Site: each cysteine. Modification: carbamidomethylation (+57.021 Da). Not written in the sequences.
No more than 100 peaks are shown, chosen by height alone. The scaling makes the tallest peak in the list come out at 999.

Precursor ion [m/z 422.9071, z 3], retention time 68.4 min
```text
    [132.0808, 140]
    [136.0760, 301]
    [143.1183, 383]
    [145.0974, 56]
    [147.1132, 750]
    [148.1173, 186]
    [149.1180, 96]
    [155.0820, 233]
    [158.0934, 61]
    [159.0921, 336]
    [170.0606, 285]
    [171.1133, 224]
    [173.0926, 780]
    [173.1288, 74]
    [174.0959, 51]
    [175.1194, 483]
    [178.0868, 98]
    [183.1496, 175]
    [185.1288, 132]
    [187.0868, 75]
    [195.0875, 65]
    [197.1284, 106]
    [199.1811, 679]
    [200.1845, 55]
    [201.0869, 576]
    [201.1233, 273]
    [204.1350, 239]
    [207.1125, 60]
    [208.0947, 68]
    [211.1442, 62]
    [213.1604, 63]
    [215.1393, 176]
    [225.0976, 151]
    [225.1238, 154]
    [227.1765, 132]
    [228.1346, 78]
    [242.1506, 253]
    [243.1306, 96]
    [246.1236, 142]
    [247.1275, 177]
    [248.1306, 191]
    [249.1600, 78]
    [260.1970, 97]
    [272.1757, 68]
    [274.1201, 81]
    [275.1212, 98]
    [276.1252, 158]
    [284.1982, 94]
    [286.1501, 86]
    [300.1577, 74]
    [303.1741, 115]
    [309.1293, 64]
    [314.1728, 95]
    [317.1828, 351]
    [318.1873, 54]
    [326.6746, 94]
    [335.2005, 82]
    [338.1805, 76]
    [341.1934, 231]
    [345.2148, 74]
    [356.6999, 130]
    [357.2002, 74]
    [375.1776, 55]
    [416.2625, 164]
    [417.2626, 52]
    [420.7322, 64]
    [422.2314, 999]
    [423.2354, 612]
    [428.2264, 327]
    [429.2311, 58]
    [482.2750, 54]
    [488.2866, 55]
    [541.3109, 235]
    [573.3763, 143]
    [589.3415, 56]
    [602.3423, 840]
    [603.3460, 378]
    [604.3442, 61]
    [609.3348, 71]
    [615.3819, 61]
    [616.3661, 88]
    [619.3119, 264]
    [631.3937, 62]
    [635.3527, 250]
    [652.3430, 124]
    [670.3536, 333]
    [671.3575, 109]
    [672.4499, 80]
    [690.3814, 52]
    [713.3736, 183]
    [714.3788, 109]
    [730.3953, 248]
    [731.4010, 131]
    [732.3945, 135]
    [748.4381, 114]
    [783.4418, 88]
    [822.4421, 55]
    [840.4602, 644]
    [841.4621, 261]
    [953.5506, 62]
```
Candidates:
1. AELIGLEISHGK 0.99
Formula: C56H95N15O18
Theoretical neutral mass: 1265.6980 Da
Precursor mass error: +1.2 ppm
Intensity explained: 30%
Stretches of unproven order: A1-E2
Ion assignments:
m/z 147.1132: y(1)
m/z 148.1173: y(1) iso1
m/z 173.0926: a(2)
m/z 174.0959: a(2) iso1
m/z 201.0869: b(2)
m/z 204.1350: y(2)
m/z 284.1982: internal LIG
m/z 300.1577: internal GLE
m/z 314.1728: b(3)
m/z 326.6746: y(6)-H2O^2
m/z 338.1805: internal ISH
m/z 341.1934: y(3)
m/z 420.7322: y(8)^2
m/z 428.2264: y(4)
m/z 429.2311: y(4) iso1
m/z 541.3109: y(5)
m/z 652.3430: y(6)-H2O
m/z 670.3536: y(6)
m/z 671.3575: y(6) iso1
m/z 783.4418: y(7)
m/z 822.4421: y(8)-H2O
m/z 840.4602: y(8)
m/z 841.4621: y(8) iso1
m/z 953.5506: y(9)

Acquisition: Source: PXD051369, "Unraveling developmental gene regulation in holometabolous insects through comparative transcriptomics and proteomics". This one is from Bombyx mori. Experimental condition: material: whole animal; time: pupa, day 3 post-pupation; stage: pupa. The digesting enzyme was trypsin. The mass spectrometer used was Orbitrap Exploris 480, with HCD as the fragmentation method.